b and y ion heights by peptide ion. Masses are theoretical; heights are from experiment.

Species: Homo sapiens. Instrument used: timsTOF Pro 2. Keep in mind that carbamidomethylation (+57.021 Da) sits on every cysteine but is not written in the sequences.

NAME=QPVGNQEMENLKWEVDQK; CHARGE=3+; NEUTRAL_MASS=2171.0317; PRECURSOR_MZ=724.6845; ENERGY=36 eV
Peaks
309.6583 = 6 = y5^2+
325.1870 = 57 = b3
390.1983 = 30 = y3
489.2668 = 28 = y4
618.3093 = 37 = y5
644.8303 = 75 = y10^2+
710.3505 = 31 = y11^2+
774.8718 = 89 = y12^2+
804.3887 = 36 = y6
895.9225 = 59 = y14^2+
924.4332 = 54 = y15^2+
973.9675 = 100 = y16^2+
1045.5676 = 6 = y8
END

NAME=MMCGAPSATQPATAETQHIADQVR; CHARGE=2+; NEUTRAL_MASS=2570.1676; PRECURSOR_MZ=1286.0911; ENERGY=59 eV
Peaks
402.2459 = 69 = y3
423.1189 = 100 = b3
517.2729 = 77 = y4
551.1775 = 93 = b5
588.3100 = 92 = y5
701.3940 = 39 = y6
838.4530 = 47 = y7
966.5115 = 67 = y8
1067.5592 = 49 = y9
1368.6866 = 10 = y12
1536.7765 = 34 = y14
END

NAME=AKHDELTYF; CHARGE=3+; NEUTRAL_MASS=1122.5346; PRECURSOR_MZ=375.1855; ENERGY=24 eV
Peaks
291.1375 = 64 = b5^2+
337.1983 = 70 = b3
398.2034 = 51 = b7^2+
452.2252 = 32 = b4
479.7351 = 60 = b8^2+
581.2678 = 66 = b5
672.3239 = 26 = y5
694.3519 = 100 = b6
795.3995 = 51 = b7
END

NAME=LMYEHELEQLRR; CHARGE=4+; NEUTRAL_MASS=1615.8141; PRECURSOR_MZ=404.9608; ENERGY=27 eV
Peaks
472.2696 = 56 = y7^2+
540.7991 = 100 = y8^2+
572.3627 = 13 = y4
605.3204 = 47 = y9^2+
686.8521 = 54 = y10^2+
701.4053 = 49 = y5
814.4894 = 37 = y6
943.5320 = 50 = y7
END

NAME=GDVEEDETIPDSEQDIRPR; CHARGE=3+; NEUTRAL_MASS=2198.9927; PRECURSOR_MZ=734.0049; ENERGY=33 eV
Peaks
272.1241 = 28 = b3
401.1667 = 71 = b4
428.2728 = 27 = y3
500.7621 = 37 = y8^2+
530.2093 = 36 = b5
541.3569 = 12 = y4
558.2756 = 35 = y9^2+
606.8020 = 64 = y10^2+
645.2362 = 16 = b6
663.3441 = 43 = y11^2+
713.8679 = 51 = y12^2+
774.2788 = 24 = b7
778.3892 = 51 = y13^2+
784.4424 = 18 = y6
835.9026 = 67 = y14^2+
875.3265 = 18 = b8
900.4240 = 70 = y15^2+
964.9214 = 31 = b17^2+
964.9453 = 100 = y16^2+
988.4106 = 4 = b9
1014.4794 = 28 = y17^2+
1212.5967 = 18 = y10
END

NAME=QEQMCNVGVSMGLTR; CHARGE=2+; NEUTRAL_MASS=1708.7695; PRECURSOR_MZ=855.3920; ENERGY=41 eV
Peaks
386.1670 = 100 = b3
389.2507 = 30 = y3
446.2722 = 62 = y4
577.3126 = 63 = y5
664.3447 = 70 = y6
763.4131 = 47 = y7
791.2811 = 6 = b6
820.4346 = 31 = y8
890.3495 = 23 = b7
919.5030 = 70 = y9
1033.5459 = 63 = y10
1046.4393 = 36 = b9
1193.5765 = 39 = y11
1324.6171 = 34 = y12
END

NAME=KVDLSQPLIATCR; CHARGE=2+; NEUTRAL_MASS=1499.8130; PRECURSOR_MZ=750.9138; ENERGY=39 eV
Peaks
343.1976 = 31 = b3
436.1973 = 67 = y3
456.2816 = 48 = b4
507.2344 = 93 = y4
543.3137 = 59 = b5
620.3185 = 6 = y5
671.3723 = 36 = b6
733.4025 = 21 = y6
768.4250 = 45 = b7
830.4553 = 100 = y7
958.5139 = 37 = y8
994.5931 = 59 = b9
1045.5459 = 34 = y9
1158.6300 = 45 = y10
1273.6569 = 32 = y11
1372.7253 = 56 = y12
END

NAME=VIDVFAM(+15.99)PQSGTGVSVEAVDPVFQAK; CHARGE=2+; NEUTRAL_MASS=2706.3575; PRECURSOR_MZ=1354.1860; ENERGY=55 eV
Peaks
328.1867 = 62 = b3
493.2769 = 77 = y4
592.3453 = 7 = y5
645.3607 = 33 = b6
689.3981 = 100 = y6
792.3961 = 36 = b7
804.4250 = 56 = y7
889.4488 = 34 = b8
903.4935 = 47 = y8
974.5306 = 47 = y9
1104.5394 = 53 = b10
1262.6085 = 41 = b12
1418.6985 = 8 = b14
END

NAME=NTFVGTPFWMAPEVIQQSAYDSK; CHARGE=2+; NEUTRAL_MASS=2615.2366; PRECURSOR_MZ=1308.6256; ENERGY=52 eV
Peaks
363.1663 = 55 = b3
462.2347 = 73 = b4
512.2351 = 64 = y4
583.2722 = 53 = y5
620.3038 = 100 = b6
670.3043 = 51 = y6
717.3566 = 43 = b7
798.3629 = 23 = y7
864.4250 = 45 = b8
1050.5044 = 34 = b9
1181.5448 = 29 = b10
1252.5819 = 36 = b11
1364.6692 = 34 = y12
1435.7063 = 45 = y13
END

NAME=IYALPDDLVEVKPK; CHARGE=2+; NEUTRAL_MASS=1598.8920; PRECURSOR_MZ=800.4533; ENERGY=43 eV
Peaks
244.1656 = 34 = y2
277.1547 = 25 = b2
348.1918 = 100 = b3
372.2605 = 26 = y3
461.2758 = 44 = b4
471.3289 = 13 = y4
558.3286 = 14 = b5
600.3715 = 16 = y5
673.3555 = 12 = b6
699.4399 = 23 = y6
788.3825 = 15 = b7
812.5240 = 12 = y7
901.4666 = 6 = b8
927.5510 = 12 = y8
1042.5779 = 14 = y9
1129.5775 = 16 = b10
1139.6306 = 89 = y10
1228.6460 = 13 = b11
1252.7147 = 11 = y11
1323.7518 = 9 = y12
1356.7410 = 8 = b12
END

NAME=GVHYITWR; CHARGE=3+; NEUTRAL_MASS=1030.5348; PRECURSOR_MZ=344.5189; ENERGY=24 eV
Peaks
294.1561 = 100 = b3
457.2194 = 23 = b4
462.2459 = 46 = y3
570.3035 = 48 = b5
575.3300 = 42 = y4
738.3933 = 25 = y5
END

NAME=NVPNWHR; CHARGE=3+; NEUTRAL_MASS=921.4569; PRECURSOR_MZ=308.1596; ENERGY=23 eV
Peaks
355.1801 = 100 = y5^2+
498.2572 = 17 = y3
612.3001 = 88 = y4
709.3528 = 57 = y5
748.3525 = 9 = b6
END

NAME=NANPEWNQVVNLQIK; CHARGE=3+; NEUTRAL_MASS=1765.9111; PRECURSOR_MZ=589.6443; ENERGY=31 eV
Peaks
260.1969 = 54 = y2
300.1302 = 97 = b3
388.2554 = 86 = y3
397.1830 = 100 = b4
407.2633 = 91 = y7^2+
471.2926 = 91 = y8^2+
501.3395 = 75 = y4
526.2256 = 53 = b5
615.3824 = 95 = y5
685.8750 = 8 = y11^2+
712.3049 = 39 = b6
714.4509 = 79 = y6
813.5193 = 53 = y7
826.3478 = 49 = b7
941.5778 = 95 = y8
954.4064 = 86 = b8
1055.6207 = 38 = y9
1152.5432 = 8 = b10
1241.7001 = 29 = y10
END

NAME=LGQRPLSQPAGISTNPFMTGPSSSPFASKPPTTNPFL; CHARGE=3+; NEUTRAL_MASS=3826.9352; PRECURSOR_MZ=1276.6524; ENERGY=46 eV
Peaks
376.2231 = 46 = y3
455.2725 = 33 = b4
490.2660 = 71 = y4
552.3253 = 6 = b5
553.3093 = 67 = b11^2+
591.3137 = 48 = y5
703.8912 = 54 = b14^2+
752.4413 = 65 = b7
760.9126 = 60 = b15^2+
880.4999 = 44 = b8
882.9732 = 14 = b17^2+
886.4669 = 37 = y8
887.9542 = 73 = y17^2+
916.4649 = 6 = y18^2+
948.4935 = 84 = b18^2+
966.9887 = 49 = y19^2+
999.0173 = 45 = b19^2+
1014.5619 = 25 = y9
1027.5281 = 51 = b20^2+
1048.5898 = 50 = b10
1154.5696 = 79 = y22^2+
1172.6310 = 55 = y11
1206.6024 = 71 = b24^2+
1262.1149 = 39 = y24^2+
1305.6309 = 54 = y25^2+
1416.7522 = 6 = y13
1471.7451 = 21 = b29^2+
1474.7285 = 100 = y29^2+
1503.7842 = 39 = y14
1687.3423 = 6 = y33^2+
END